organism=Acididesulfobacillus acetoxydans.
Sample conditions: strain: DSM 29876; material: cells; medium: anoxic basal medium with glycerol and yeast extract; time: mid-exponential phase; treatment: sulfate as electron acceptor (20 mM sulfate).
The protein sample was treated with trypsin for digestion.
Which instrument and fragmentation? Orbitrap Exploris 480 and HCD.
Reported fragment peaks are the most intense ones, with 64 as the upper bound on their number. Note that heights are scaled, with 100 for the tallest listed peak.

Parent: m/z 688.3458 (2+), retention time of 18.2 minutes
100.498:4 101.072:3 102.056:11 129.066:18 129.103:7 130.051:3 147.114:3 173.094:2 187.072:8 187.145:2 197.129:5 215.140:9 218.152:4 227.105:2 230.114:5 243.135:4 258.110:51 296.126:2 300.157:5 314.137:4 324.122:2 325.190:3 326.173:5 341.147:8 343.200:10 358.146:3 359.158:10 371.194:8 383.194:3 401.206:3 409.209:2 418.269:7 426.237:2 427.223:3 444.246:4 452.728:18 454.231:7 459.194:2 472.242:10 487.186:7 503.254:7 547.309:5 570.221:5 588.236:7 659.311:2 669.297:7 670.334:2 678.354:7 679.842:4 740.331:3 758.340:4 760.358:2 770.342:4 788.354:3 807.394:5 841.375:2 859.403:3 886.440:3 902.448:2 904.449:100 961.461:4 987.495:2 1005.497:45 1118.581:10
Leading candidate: AGEITPEMETVAK
Confidence: 99%
Alternative assignments: none close
Modified residues: none | Precursor mass error: +5.1 ppm | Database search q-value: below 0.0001 | Source protein: Phosphomethylpyrimidine synthase (DEACI_0775, A0A8S0Y1Z0) | Protein positions: 12-24 | Species: Acididesulfobacillus acetoxydans | Observed mass: 1374.677 Da | Residues whose order the peaks leave open: A1-G2, T10-V11
Peak assignments: a2 101.072; Imm-E 102.056; b2 129.066; y1-H2O 129.103; y1 147.114; GE internal 187.072; IT-CO internal 187.145; IT-H2O internal 197.129; IT internal 215.140; y2 218.152; PE internal 227.105; a3 230.114; EI internal 243.135; b3 258.110; GEI internal 300.157; a4 343.200; PEM internal 358.146; b4 371.194; GEIT internal 401.206; y4 418.269; a5 444.246; y8 2+ 452.728; b5-H2O 454.231; TPEM internal 459.194; b5 472.242; PEME internal 487.186; y9 2+ 503.254; y5 547.309; PEMET internal 588.236; y6 678.354; precursor-NH3 2+ 679.842; y7 807.394; y8-H2O 886.440; y8 904.449; y9-H2O 987.495; y9 1005.497; y10 1118.581